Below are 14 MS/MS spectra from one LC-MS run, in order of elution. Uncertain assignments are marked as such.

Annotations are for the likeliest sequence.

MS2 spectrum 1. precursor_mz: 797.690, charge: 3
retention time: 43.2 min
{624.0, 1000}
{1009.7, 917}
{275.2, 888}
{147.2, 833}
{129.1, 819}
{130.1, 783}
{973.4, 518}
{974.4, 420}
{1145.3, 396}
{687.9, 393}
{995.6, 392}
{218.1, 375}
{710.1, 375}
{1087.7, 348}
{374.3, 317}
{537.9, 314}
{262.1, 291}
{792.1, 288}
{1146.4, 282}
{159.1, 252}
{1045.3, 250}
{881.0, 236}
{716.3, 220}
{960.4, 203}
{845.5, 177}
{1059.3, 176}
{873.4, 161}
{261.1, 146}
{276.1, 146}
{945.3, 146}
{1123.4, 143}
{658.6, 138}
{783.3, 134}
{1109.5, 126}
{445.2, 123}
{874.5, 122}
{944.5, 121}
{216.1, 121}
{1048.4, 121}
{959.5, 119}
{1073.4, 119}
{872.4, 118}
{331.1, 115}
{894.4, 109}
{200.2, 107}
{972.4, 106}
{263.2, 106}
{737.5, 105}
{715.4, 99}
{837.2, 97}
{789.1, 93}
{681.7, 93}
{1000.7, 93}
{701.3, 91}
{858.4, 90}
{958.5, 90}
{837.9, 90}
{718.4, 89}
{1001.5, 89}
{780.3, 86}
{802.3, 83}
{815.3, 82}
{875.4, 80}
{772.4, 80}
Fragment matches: {"129.1": "y1-18", "147.2": "y1", "159.1": "W immonium", "216.1": "b2", "218.1": "y2", "275.2": "y3", "331.1": "b3", "374.3": "y4", "445.2": "y5", "537.9": "y10^2", "624.0": "y12^2", "687.9": "y19^3", "710.1": "y14^2", "718.4": "y7", "737.5": "b13^2", "845.5": "y16^2", "858.4": "b7", "881.0": "b16^2", "973.4": "b8", "1009.7": "b18^2", "1087.7": "b20^2", "1145.3": "y21^2 or b10"}
Possible peptides: {"TNDQQDRDGN[Deamidated]GDRAESWAVGAK": 0.90}
PTMs: deamidation on N10; Molecular formula: C95H147N33O40; Observed mass: 2390.048 Da

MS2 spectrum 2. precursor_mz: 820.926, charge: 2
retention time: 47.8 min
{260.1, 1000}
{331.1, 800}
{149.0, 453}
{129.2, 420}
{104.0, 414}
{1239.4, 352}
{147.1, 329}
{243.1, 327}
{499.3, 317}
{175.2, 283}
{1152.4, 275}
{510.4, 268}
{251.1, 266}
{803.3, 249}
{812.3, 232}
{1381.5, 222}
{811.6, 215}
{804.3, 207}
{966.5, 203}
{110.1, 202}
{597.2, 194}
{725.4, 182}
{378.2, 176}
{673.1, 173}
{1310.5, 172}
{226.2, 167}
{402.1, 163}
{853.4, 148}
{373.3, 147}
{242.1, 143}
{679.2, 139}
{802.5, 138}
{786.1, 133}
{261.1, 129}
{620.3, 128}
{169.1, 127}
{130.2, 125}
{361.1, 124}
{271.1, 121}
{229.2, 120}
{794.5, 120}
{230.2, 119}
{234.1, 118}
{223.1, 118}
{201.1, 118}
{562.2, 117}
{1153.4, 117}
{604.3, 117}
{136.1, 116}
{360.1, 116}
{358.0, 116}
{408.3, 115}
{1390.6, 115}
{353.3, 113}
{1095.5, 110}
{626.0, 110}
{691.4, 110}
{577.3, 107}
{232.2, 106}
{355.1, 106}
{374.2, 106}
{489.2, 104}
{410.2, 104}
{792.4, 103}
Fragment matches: {"110.1": "H immonium", "129.2": "y1-18", "147.1": "y1", "232.2": "a2", "242.1": "y2-18 or b2-18", "243.1": "b2-17 or y2-17", "260.1": "y2 or b2", "331.1": "b3", "355.1": "y3-18", "373.3": "y3", "402.1": "b4", "489.2": "b5", "510.4": "y4", "597.2": "y5", "620.3": "y11^2", "691.4": "y13^2 or b13^2", "725.4": "y6", "853.4": "y7", "966.5": "y8", "1095.5": "y9", "1152.4": "y10", "1153.4": "y10+i", "1239.4": "y11", "1310.5": "y12", "1381.5": "y13 or b13"}
Possible peptides: {"MQAASGQ[Deamidated]LQQSHLLK": 0.98}
PTMs: deamidation on Q7; Molecular formula: C69H117N21O23S; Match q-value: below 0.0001; Observed mass: 1639.837 Da

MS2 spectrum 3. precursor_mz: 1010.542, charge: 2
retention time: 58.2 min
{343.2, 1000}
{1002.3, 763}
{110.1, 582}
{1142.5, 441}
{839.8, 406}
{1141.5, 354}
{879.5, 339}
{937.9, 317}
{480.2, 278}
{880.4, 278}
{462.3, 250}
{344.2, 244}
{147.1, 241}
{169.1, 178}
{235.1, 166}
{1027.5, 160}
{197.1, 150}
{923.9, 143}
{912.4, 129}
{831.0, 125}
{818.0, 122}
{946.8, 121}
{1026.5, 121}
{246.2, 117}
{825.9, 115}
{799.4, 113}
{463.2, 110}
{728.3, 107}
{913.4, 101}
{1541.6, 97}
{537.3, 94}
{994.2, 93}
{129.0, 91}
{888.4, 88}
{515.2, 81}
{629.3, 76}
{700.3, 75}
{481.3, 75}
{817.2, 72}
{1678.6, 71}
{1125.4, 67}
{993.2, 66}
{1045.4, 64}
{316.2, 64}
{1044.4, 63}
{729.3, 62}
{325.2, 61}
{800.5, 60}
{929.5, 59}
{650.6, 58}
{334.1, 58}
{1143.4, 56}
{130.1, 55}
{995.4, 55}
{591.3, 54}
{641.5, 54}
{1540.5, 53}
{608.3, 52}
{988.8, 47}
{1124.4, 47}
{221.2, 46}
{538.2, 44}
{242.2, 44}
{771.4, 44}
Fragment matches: {"110.1": "H immonium", "129.0": "a1 or y1-18", "147.1": "y1", "246.2": "y2", "325.2": "y3-18", "343.2": "y3", "462.3": "y4-18", "480.2": "y4", "481.3": "y4+i", "515.2": "b4", "591.3": "y5-17", "608.3": "y5", "629.3": "b5", "700.3": "a6", "728.3": "b6", "729.3": "b6+i", "771.4": "a7", "799.4": "b7", "800.5": "b7+i", "839.8": "b15^2", "879.5": "y8", "888.4": "b16^2", "912.4": "b8", "937.9": "b17^2", "1002.3": "precursor-17^2", "1026.5": "b9", "1124.4": "b10-17", "1141.5": "b10"}
Possible peptides: {"RNMINVALNN[Deamidated]GTLQHPVK": 0.98}
PTMs: deamidation on N10; Molecular formula: C86H146N28O26S; Observed mass: 2019.069 Da

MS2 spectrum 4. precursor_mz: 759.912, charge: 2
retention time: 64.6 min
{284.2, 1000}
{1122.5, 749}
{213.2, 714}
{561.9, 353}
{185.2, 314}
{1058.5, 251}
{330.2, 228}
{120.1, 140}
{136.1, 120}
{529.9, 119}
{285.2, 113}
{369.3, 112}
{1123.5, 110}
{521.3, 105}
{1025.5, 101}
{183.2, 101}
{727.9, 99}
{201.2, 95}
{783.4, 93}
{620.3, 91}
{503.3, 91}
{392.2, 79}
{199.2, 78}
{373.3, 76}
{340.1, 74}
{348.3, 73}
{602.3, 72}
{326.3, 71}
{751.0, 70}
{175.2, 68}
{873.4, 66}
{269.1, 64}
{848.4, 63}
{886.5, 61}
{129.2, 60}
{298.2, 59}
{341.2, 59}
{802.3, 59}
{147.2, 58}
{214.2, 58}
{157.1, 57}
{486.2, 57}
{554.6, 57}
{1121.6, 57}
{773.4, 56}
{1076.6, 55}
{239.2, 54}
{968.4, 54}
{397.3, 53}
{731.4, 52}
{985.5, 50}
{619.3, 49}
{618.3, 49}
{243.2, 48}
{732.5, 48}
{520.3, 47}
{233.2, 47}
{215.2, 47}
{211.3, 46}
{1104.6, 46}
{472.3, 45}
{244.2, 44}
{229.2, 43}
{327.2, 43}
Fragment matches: {"129.2": "y1-18", "136.1": "Y immonium", "147.2": "y1", "185.2": "a2", "213.2": "b2", "284.2": "b3", "369.3": "a4", "392.2": "y4", "397.3": "b4", "503.3": "y5-18", "521.3": "y5", "561.9": "y11^2", "602.3": "y6-18", "618.3": "y12^2", "620.3": "y6", "751.0": "precursor-18^2", "783.4": "y7", "968.4": "y9", "1025.5": "y10", "1104.6": "y11-18", "1122.5": "y11", "1123.5": "y11+i"}
Possible peptides: {"VLALPGNAYVQ[Deamidated]TGSK": 0.50, "VLALPGN[Deamidated]AYVQTGSK": 0.45}
Source protein: Uncharacterized protein (SPN3US_0053, G5DEE6); Taxon: Salmonella phage; Observed mass: 1517.809 Da

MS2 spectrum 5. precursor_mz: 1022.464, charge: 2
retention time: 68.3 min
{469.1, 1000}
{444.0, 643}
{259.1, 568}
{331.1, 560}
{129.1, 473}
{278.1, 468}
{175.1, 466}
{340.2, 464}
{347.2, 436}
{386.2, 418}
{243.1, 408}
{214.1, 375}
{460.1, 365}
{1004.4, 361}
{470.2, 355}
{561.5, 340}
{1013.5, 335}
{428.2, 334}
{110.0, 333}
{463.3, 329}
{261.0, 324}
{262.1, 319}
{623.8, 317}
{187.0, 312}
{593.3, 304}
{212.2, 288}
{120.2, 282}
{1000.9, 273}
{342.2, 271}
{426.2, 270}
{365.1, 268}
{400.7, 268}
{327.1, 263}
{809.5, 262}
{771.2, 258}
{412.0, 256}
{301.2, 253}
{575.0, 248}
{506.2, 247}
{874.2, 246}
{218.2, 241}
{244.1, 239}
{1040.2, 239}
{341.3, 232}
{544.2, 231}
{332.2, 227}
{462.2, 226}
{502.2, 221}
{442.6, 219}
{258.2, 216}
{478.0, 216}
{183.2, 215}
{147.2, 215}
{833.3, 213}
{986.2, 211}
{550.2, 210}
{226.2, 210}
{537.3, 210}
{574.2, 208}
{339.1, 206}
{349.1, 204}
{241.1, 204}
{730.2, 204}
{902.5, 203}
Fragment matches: {"129.1": "y1-18", "147.2": "y1", "243.1": "y2-18", "261.0": "y2", "331.1": "b3-18", "349.1": "b3", "462.2": "b4", "544.2": "b5-17", "1004.4": "b9", "1013.5": "precursor-18^2"}
Possible peptides: {"NM[Oxidation]SIVENTVTDTVEM[Dioxidation]ANK": 0.55, "none of these": 0.45}
Observed mass: 2042.913 Da

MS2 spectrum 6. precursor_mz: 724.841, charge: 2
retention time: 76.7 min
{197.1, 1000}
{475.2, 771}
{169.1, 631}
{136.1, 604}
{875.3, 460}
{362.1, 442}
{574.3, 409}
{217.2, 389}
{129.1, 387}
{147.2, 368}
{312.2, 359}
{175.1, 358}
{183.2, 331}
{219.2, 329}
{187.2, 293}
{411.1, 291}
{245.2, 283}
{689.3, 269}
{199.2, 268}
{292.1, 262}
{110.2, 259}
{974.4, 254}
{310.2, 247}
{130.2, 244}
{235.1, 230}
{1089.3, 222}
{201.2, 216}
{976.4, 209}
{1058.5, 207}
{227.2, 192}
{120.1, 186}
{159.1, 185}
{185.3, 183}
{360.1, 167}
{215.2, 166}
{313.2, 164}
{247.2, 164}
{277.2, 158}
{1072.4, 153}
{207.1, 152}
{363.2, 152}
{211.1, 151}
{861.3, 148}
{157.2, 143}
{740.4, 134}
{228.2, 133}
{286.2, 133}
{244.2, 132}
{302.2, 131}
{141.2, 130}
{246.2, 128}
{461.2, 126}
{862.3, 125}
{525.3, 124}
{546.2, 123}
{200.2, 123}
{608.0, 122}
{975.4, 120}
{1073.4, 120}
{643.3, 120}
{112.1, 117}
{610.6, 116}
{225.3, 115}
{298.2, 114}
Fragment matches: {"112.1": "a1", "129.1": "y1-18", "136.1": "Y immonium", "147.2": "y1", "159.1": "W immonium", "169.1": "a2", "197.1": "b2", "292.1": "y2-18", "310.2": "y2", "360.1": "b3", "411.1": "y3", "475.2": "b4", "574.3": "y4 or b5", "689.3": "y5", "875.3": "y6", "974.4": "y7", "975.4": "y7+i", "1072.4": "y8-17", "1073.4": "y8-17+i"}
Possible peptides: {"[Delta:H(2)C(2)]-LGYDVWDYTYK": 0.90}
PTMs: an acetaldehyde adduct on the N-terminus; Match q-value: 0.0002; Source protein: Uncharacterized protein (SPN3US_0201, G5DEU4); Taxon: Salmonella phage; Observed mass: 1447.667 Da

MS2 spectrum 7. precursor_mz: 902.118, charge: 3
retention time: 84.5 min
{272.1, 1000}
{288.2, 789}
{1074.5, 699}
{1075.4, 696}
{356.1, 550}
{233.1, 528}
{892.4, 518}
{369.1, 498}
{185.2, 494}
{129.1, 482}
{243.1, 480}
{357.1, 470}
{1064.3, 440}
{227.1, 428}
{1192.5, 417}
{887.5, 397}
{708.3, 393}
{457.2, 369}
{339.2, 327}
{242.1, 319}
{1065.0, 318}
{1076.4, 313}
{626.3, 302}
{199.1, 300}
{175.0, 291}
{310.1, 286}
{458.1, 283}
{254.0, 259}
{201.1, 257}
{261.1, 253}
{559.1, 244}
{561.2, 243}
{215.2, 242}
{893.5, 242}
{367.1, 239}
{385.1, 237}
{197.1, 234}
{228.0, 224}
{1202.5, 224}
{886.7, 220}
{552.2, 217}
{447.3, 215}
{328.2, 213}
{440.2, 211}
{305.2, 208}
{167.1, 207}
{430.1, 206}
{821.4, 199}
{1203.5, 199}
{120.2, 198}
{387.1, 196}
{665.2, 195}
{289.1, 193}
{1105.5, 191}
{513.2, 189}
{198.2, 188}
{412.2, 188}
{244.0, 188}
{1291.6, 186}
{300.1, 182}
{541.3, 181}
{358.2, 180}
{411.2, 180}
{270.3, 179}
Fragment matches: {"120.2": "F immonium", "175.0": "y1", "233.1": "a2", "261.1": "b2", "288.2": "y2", "300.1": "b3-18", "385.1": "y3-18", "387.1": "b4-18", "559.1": "b6-18 or y14^3", "886.7": "y15^2", "1064.3": "y18^2", "1074.5": "y9", "1202.5": "y10", "1203.5": "y10+i"}
Possible peptides: {"EMGSATPEEPVLFIKPETALC[Carbamidomethyl]DIR via the M+1 peak": 0.90}
PTMs: carbamidomethylation on C21; Molecular formula: C118H191N29O39S2; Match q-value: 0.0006; Observed mass: 2703.332 Da (M+1 peak)

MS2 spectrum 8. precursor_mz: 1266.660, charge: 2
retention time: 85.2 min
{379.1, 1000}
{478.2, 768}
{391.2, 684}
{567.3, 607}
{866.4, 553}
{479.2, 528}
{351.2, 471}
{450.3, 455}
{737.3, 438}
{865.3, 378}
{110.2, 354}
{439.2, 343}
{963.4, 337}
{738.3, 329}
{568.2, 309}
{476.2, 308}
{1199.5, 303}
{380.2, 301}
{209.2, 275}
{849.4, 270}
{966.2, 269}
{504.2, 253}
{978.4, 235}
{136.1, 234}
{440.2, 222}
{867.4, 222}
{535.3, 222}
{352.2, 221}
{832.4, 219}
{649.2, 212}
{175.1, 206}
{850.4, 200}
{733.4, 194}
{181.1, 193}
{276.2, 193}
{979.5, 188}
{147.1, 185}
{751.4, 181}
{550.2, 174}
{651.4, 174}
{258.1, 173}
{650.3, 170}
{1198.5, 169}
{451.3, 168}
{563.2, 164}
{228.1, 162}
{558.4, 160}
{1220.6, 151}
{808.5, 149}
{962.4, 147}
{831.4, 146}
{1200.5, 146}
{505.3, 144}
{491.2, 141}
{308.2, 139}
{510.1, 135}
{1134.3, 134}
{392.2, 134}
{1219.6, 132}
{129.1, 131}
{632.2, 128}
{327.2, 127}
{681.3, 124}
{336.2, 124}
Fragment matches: {"110.2": "H immonium", "129.1": "y1-18", "136.1": "Y immonium", "147.1": "y1", "258.1": "y2-18", "276.2": "y2", "379.1": "b4", "380.2": "b4+i", "439.2": "y3", "478.2": "b5", "510.1": "y4", "535.3": "b6", "550.2": "y5-17", "567.3": "y5", "632.2": "b7-18", "650.3": "b7", "733.4": "b8-18", "737.3": "y7", "751.4": "b8", "808.5": "y8", "832.4": "b9-18", "865.3": "y9", "963.4": "b10", "978.4": "y10", "979.5": "y10+i", "1198.5": "y12", "1220.6": "b13"}
Possible peptides: {"AVAHVGN[Deamidated]TVISGLNGYIGAGIGAYEK": 0.65, "AVAHVGNTVISGLN[Deamidated]GYIGAGIGAYEK": 0.30}
Source protein: Uncharacterized protein (SPN3US_0053, G5DEE6); Taxon: Salmonella phage; Observed mass: 2531.305 Da

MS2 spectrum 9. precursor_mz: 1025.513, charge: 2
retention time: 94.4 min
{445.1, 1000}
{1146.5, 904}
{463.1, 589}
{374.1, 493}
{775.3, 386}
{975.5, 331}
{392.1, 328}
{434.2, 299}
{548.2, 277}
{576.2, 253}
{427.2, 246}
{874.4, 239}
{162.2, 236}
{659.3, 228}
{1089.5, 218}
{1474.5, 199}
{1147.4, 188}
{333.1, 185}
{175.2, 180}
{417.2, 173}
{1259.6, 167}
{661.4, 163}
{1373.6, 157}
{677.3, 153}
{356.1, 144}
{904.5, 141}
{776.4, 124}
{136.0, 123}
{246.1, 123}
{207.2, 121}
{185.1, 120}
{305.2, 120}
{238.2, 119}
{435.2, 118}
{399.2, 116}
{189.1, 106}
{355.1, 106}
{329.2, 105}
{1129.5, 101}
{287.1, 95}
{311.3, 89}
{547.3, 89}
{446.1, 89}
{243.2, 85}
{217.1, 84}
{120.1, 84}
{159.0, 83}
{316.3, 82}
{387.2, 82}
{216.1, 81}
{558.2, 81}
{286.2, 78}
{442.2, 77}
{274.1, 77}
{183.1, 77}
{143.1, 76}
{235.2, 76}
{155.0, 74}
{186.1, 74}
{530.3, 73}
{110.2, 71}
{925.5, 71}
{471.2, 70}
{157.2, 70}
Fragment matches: {"120.1": "F immonium", "157.2": "y1-18", "162.2": "a1", "175.2": "y1", "246.1": "y2", "287.1": "b2-18", "305.2": "b2", "333.1": "y3", "374.1": "b3-18", "392.1": "b3", "445.1": "b4-18", "446.1": "b4-18+i", "463.1": "b4", "548.2": "a5", "558.2": "b5-18", "576.2": "b5", "659.3": "b6-18", "677.3": "b6", "775.3": "y7", "776.4": "y7+i", "874.4": "y8", "904.5": "b8", "975.5": "y9", "1089.5": "y10", "1129.5": "y11-17", "1146.5": "y11", "1147.4": "y11+i", "1259.6": "y12", "1373.6": "y13"}
Possible peptides: {"[Acetyl]-FDSAITNLGNTVTNLNSAR": 0.80, "none of these": 0.20}
Observed mass: 2049.011 Da

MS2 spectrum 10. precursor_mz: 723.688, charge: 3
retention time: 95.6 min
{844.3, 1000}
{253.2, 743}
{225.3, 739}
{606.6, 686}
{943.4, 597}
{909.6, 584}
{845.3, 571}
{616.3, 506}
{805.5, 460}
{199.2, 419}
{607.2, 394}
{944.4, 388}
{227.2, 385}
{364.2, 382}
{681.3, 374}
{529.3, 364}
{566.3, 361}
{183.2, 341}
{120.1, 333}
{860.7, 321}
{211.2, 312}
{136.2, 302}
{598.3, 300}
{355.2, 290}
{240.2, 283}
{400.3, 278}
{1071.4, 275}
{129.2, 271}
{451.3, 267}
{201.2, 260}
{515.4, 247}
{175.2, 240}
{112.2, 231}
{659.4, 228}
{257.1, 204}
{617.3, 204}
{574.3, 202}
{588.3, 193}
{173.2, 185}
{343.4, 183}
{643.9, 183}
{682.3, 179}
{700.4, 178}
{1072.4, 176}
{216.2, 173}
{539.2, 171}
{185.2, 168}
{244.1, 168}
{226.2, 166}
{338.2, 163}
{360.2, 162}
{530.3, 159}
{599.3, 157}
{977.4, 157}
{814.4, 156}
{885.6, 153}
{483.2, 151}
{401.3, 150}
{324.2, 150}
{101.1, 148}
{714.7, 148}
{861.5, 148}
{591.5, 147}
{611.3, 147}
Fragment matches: {"112.2": "a1", "120.1": "F immonium", "136.2": "Y immonium", "175.2": "y1", "225.3": "a2", "253.2": "b2", "338.2": "y2", "400.3": "b3", "451.3": "y3", "529.3": "b4", "530.3": "b4+i", "566.3": "y4", "588.3": "a5", "591.5": "y9-18^2", "598.3": "b5-18", "599.3": "b5-18+i", "616.3": "b5", "617.3": "b5+i", "681.3": "y5", "682.3": "y5+i", "814.4": "a7", "844.3": "y6", "845.3": "y6+i", "885.6": "y14^2", "943.4": "y7", "944.4": "y7+i", "1071.4": "y8", "1072.4": "y8+i"}
Possible peptides: {"[Delta:H(2)C(2)]-LLFESPEQQQVYDDIYR": 0.85, "none of these": 0.15}
PTMs: an acetaldehyde adduct on the N-terminus; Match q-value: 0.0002; Source protein: Uncharacterized protein (SPN3US_0039, G5DED2); Taxon: Salmonella phage; Observed mass: 2168.042 Da

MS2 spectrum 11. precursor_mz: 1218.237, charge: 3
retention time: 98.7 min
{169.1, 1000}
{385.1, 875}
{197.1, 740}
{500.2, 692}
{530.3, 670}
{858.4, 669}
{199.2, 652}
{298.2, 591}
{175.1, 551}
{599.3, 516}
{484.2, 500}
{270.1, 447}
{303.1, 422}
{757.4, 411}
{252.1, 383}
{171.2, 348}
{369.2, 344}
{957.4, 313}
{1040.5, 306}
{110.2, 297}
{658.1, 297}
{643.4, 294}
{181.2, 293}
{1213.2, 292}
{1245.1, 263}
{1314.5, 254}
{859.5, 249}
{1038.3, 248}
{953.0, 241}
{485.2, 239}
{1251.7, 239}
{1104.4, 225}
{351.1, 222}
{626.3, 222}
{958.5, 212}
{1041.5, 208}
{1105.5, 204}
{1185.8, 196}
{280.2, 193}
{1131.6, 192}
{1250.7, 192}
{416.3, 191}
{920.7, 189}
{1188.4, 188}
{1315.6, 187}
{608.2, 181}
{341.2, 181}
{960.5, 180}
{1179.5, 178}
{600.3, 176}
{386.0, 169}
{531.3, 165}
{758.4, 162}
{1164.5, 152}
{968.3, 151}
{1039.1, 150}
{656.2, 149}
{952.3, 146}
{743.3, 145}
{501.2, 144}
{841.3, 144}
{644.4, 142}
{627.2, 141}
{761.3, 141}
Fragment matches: nothing assigned
Possible peptides: unknown
Observed mass: 3651.689 Da

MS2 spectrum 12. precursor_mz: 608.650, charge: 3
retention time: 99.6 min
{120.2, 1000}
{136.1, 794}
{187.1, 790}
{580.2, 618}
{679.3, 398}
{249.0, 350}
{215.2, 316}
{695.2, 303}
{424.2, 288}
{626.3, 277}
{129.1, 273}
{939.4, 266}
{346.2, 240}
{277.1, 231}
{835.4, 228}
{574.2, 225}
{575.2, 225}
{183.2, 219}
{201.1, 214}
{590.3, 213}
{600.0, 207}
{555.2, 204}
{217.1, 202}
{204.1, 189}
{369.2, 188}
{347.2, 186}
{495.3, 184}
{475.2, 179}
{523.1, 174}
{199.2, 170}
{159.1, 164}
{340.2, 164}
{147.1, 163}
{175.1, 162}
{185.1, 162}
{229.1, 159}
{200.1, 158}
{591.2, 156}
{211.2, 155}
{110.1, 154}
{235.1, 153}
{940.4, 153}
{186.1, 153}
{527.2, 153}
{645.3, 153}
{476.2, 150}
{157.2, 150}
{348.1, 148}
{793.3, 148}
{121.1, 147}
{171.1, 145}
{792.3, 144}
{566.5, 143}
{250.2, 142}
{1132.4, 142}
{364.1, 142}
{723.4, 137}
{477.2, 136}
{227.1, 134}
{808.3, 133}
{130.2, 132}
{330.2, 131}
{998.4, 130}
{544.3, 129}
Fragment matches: {"136.1": "Y immonium", "147.1": "y1", "159.1": "W immonium", "187.1": "y2-17", "204.1": "y2", "340.2": "y7^2", "369.2": "b3", "424.2": "y4", "495.3": "b8^2", "523.1": "y5", "527.2": "a4", "555.2": "b4", "580.2": "y6", "600.0": "y12^2", "626.3": "b5", "679.3": "y7", "695.2": "b6-18", "835.4": "y9"}
Possible peptides: {"[Delta:H(2)C(2)]-LNDWASIYGVVGVGYGK": 0.80, "none of these": 0.20}
Observed mass: 1822.928 Da

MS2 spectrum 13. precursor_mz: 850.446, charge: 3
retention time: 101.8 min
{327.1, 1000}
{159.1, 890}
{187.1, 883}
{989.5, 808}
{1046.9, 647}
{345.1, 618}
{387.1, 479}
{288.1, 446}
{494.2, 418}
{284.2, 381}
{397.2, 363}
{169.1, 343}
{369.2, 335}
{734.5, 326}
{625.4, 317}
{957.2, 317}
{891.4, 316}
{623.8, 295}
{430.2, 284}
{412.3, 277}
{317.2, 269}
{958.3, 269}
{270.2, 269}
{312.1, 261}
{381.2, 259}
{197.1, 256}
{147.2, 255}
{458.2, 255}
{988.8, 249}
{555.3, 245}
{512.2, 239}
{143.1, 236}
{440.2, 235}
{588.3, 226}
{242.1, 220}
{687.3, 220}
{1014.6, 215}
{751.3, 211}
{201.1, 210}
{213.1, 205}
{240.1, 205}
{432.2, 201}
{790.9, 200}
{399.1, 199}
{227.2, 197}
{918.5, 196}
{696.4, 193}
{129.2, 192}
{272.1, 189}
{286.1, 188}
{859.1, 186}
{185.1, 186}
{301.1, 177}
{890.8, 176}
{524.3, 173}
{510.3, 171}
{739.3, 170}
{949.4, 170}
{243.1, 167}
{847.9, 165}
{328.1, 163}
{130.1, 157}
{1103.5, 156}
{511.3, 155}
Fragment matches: {"129.2": "y1-18", "147.2": "y1", "159.1": "a2", "169.1": "b2-18", "187.1": "b2", "270.2": "b3-18", "288.1": "b3", "317.2": "y3", "327.1": "b4-18", "345.1": "b4", "430.2": "a5", "432.2": "y4", "440.2": "b5-18", "458.2": "b5", "555.3": "b6-18", "625.4": "y11^2", "734.5": "y13^2", "751.3": "y7", "790.9": "y14^2", "847.9": "y15^2", "949.4": "y9", "989.5": "y18^2", "1046.9": "y19^2", "1103.5": "y20^2"}
Possible peptides: {"DATGIDPVSLIAFDK[Carbamidomethyl]VVM[Oxidation]TADAVK": 0.70, "none of these": 0.30}
Observed mass: 2548.316 Da

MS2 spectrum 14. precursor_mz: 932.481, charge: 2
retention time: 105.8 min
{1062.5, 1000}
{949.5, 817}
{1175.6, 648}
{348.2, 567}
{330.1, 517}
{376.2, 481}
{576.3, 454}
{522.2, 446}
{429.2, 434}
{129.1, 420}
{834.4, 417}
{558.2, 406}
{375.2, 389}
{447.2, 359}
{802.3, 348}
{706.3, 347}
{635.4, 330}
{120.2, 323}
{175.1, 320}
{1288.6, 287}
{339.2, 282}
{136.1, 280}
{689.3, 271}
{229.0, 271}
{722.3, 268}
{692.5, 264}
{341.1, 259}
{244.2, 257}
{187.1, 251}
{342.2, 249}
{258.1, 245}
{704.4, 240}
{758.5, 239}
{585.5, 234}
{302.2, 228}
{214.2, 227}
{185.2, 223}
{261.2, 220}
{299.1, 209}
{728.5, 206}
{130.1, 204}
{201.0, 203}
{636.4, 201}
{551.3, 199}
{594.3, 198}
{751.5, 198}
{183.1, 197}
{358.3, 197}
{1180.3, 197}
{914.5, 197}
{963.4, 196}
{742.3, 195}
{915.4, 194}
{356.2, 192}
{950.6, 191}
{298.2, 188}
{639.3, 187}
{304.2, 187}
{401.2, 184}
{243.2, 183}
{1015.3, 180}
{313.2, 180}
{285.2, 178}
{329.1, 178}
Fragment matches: {"120.2": "F immonium", "175.1": "y1", "304.2": "y2", "330.1": "b2-18", "348.2": "b2", "375.2": "y3", "429.2": "b3-18", "447.2": "b3", "522.2": "y4", "558.2": "b4-18", "576.3": "b4", "635.4": "y5", "689.3": "b5", "706.3": "y6", "802.3": "b6", "834.4": "y7", "949.5": "y8", "950.6": "y8+i", "1062.5": "y9", "1175.6": "y10", "1288.6": "y11"}
Possible peptides: {"EW[Dioxidation]VELLLDQALFAER": 0.90}
PTMs: dioxidation on W2; Molecular formula: C85H130N20O27; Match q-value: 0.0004; Observed mass: 1862.947 Da

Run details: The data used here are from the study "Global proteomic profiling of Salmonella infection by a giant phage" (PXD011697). Sample source (organism): Salmonella phage SPN3US. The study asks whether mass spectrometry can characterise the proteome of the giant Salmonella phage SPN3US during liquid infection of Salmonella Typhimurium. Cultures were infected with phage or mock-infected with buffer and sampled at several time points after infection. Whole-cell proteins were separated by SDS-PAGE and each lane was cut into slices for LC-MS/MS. Conditions of this sample: material: cells; medium: M9CA medium with glucose. Enzymatic digestion was performed using trypsin. What were the spectra measured on? Orbitrap Fusion Lumos. Expect fragment mass errors of up to 0.5 m/z.